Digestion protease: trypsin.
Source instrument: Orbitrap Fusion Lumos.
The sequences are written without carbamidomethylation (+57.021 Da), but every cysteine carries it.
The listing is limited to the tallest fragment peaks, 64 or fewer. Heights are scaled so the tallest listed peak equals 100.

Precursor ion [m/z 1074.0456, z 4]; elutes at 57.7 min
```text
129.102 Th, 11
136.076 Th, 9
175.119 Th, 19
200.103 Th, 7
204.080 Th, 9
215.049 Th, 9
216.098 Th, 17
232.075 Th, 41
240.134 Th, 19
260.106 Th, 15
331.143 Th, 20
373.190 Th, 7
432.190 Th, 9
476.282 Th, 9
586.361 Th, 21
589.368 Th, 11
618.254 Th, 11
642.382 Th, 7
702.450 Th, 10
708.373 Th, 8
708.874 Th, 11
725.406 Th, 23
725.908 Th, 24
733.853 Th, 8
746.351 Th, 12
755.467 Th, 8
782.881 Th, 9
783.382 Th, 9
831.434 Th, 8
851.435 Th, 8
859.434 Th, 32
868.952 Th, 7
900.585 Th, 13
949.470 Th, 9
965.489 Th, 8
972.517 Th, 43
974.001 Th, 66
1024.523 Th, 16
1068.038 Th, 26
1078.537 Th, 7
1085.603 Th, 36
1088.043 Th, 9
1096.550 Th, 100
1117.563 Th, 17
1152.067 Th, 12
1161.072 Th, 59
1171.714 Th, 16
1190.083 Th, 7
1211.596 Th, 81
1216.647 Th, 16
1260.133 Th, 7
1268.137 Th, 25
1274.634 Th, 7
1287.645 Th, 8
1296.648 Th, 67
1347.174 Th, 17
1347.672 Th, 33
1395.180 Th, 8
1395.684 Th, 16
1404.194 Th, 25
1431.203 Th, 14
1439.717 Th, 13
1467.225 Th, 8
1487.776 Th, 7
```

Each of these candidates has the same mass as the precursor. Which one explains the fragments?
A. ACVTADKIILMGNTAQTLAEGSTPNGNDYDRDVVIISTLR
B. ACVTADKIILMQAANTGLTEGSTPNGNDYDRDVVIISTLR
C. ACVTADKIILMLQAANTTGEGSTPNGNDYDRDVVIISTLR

Candidate B, ACVTADKIILMQAANTGLTEGSTPNGNDYDRDVVIISTLR.

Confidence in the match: almost certain
Matched peaks: y1 175.119; y4 476.282; y5 589.368; y6 702.450; y8 900.585; y10 1171.714; y10 2+ 586.361; y12 2+ 725.406; y17 2+ 974.001; y18 2+ 1024.523; y19 2+ 1068.038; y20 2+ 1096.550; y21 2+ 1161.072; y22 2+ 1211.596; y23 2+ 1268.137; y24 2+ 1296.648; y25 2+ 1347.174; y26 2+ 1404.194; y27 2+ 1439.717; b2 232.075; b3 331.143; b4 432.190; b6 618.254; b7 746.351; b8 859.434; b9 972.517; b10 1085.603; b11 1216.647; b13 2+ 708.373; b16 2+ 851.435; y14-NH3 2+ 831.434; y17-NH3 2+ 965.489; y20-NH3 2+ 1088.043; y21-H2O 2+ 1152.067; y24-H2O 2+ 1287.645; y26-H2O 2+ 1395.180; y26-NH3 2+ 1395.684; y27-NH3 2+ 1431.203; a2 204.080; QA internal 200.103; NT internal 216.098; CV internal 260.106; LMQ internal 373.190; immonium Y 136.076; b13 2+ iso1 708.874; y12 2+ iso1 725.908; y25 2+ iso1 1347.672